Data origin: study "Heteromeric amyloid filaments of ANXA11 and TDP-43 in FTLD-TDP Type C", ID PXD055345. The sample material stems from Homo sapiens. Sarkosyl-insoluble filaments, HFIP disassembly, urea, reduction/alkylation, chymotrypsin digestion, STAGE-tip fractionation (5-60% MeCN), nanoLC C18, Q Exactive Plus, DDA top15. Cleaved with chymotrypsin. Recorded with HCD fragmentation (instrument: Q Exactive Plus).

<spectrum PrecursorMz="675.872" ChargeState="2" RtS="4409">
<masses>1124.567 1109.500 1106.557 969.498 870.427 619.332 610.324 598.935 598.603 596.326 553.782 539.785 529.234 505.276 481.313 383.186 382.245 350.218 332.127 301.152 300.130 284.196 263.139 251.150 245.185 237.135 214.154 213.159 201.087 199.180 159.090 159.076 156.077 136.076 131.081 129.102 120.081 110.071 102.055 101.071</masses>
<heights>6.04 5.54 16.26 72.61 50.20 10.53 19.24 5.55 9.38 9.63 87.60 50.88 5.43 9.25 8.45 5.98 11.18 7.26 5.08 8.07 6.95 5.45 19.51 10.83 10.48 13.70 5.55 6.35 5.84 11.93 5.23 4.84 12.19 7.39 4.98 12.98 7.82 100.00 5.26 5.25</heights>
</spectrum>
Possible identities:
1. LLDERQDVHLL | 0.99
PTMs: none; Monoisotopic mass: 1349.7303 Da; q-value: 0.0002; Order not shown by the fragments: E4-D7
Interpreted peaks: immonium Q at 101.071; immonium E at 102.055; immonium H at 110.071; a2 at 199.180; internal VH at 237.135; y2 at 245.185; internal HL at 251.150; internal VHL at 350.218; y3 at 382.245; y4 at 481.313; y8 2+ at 505.276; internal DERQ at 529.234; b9 2+ at 553.782; b10 2+ at 610.324; y10 2+ at 619.332; b7 at 870.427; b8 at 969.498; b9 at 1106.557; y9 at 1124.567